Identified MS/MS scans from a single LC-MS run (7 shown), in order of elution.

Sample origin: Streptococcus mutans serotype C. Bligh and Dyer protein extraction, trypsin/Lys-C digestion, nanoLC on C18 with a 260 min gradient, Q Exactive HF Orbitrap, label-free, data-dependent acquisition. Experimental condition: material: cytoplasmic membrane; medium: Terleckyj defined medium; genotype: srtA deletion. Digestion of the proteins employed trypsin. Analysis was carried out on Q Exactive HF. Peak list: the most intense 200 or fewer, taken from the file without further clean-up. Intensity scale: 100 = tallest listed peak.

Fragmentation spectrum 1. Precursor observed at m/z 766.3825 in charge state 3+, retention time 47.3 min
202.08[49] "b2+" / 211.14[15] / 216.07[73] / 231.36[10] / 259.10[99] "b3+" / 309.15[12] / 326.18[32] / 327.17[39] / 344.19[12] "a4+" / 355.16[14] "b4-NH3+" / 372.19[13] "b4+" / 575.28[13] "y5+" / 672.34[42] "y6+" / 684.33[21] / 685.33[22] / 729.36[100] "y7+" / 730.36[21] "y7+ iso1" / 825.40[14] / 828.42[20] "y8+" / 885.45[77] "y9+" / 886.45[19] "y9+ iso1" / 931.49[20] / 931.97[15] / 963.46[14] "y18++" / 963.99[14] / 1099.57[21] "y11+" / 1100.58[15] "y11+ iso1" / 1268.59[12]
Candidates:
* SNGIIVTNDHM(ox)TLGVGPGQTNR - 90%
Chemical formula: C94H157N31O34S
Theoretical neutral mass: 2296.1230 Da
Error: +1.2 ppm
Neutral mass: 2296.126 Da
Order taken from the database: S1-N2, I5-M11, T12-L13, G18-R22

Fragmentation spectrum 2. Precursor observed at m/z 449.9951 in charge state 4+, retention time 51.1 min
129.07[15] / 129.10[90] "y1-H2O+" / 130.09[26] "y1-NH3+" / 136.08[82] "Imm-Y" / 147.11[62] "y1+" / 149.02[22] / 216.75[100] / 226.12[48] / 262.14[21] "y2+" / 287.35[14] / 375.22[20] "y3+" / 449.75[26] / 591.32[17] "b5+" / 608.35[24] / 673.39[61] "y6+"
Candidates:
* RISAYKEEFQAVIDK - 90%
Chemical formula: C81H129N21O25
Theoretical neutral mass: 1795.9468 Da
Error: +2.5 ppm
Neutral mass: 1795.951 Da
Order taken from the database: R1-Y5, K6-F9, Q10-V12

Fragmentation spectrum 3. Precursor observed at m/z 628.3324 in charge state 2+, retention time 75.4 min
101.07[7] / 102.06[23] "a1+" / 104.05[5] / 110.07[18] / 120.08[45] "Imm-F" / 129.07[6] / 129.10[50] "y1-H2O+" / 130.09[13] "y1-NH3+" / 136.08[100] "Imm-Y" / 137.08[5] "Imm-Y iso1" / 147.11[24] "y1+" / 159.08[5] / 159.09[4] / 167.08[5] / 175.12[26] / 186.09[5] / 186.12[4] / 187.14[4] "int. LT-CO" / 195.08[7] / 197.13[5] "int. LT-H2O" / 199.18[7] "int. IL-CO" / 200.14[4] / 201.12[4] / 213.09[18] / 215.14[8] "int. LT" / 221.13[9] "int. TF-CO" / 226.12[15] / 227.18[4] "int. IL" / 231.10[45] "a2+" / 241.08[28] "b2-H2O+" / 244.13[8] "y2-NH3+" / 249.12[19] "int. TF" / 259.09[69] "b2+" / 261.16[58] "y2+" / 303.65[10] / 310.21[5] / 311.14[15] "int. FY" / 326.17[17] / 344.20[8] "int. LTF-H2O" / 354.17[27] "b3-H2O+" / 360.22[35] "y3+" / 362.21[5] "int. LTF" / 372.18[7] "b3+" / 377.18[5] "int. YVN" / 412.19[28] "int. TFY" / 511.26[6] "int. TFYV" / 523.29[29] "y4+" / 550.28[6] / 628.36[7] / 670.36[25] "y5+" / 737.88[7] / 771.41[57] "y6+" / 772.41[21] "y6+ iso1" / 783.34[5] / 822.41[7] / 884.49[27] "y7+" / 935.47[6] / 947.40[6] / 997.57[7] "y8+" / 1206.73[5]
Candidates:
* EEILTFYVNK - 99%
Chemical formula: C59H90N12O18
Theoretical neutral mass: 1254.6496 Da
Error: +0.5 ppm
Neutral mass: 1254.650 Da
Order taken from the database: none

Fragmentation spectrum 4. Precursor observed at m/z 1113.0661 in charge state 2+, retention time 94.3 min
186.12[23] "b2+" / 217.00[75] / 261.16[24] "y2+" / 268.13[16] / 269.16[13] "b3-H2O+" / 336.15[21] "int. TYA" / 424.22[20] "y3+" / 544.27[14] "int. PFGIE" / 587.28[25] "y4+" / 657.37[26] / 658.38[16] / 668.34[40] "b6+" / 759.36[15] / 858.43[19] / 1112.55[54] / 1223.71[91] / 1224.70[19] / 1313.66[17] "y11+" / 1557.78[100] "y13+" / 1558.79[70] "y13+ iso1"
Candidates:
* GKTYAFPFGIESQVLYYNK - 90%
Chemical formula: C107H153N23O29
Theoretical neutral mass: 2224.1205 Da
Error: -1.3 ppm
Neutral mass: 2224.118 Da
Order taken from the database: G1-K2, T3-F6, P7-F8, G9-L15, N18-K19

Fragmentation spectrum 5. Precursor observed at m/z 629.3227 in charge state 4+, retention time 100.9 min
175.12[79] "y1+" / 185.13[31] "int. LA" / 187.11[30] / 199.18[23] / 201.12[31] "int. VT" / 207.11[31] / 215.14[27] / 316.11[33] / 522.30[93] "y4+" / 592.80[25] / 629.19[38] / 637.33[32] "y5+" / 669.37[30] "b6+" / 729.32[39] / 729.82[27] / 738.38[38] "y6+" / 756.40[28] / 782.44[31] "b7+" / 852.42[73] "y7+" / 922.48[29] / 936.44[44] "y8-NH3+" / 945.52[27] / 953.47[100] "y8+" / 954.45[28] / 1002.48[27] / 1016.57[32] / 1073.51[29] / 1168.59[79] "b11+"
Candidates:
* LGDRVQLVGDDFFVTNTDYLAR - 90%
Chemical formula: C112H172N30O36
Theoretical neutral mass: 2513.2551 Da
Error: +2.6 ppm
Neutral mass: 2513.262 Da
Order taken from the database: L1-Q6, V8-D11, F12-V14, Y19-A21

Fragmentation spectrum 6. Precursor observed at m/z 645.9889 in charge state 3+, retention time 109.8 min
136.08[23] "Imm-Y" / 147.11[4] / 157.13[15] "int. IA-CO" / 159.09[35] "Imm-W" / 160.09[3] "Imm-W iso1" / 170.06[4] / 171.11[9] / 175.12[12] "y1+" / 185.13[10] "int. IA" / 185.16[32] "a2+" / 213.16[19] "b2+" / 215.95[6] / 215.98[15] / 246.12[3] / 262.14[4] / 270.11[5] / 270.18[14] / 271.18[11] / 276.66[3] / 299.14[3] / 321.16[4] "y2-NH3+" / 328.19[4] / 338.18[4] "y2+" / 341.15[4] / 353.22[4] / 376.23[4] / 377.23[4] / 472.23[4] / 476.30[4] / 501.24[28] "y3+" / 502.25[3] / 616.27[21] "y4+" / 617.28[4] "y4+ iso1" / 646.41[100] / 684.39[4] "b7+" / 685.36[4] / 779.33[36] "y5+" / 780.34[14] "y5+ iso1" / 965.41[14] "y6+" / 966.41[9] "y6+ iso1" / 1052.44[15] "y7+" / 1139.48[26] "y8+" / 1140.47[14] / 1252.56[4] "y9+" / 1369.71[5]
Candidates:
* VIIAESAISSWYDYYR - 99%
Chemical formula: C91H130N20O27
Theoretical neutral mass: 1934.9414 Da
Error: +1.8 ppm
Neutral mass: 1934.945 Da
Order taken from the database: V1-I2, I3-A7

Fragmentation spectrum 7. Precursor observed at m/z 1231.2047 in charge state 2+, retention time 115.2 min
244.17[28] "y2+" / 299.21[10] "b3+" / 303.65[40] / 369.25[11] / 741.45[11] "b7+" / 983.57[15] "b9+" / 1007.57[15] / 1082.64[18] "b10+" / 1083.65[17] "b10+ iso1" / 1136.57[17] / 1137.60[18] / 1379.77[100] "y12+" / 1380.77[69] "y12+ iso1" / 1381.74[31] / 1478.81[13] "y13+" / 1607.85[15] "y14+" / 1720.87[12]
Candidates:
* AKVILESIEVPEPVIQLMVEPK - 90%
Chemical formula: C113H193N25O33S
Theoretical neutral mass: 2460.3913 Da
Error: +1.4 ppm
Neutral mass: 2460.395 Da
Order taken from the database: A1-V3, I4-S7, P11-E20, P21-K22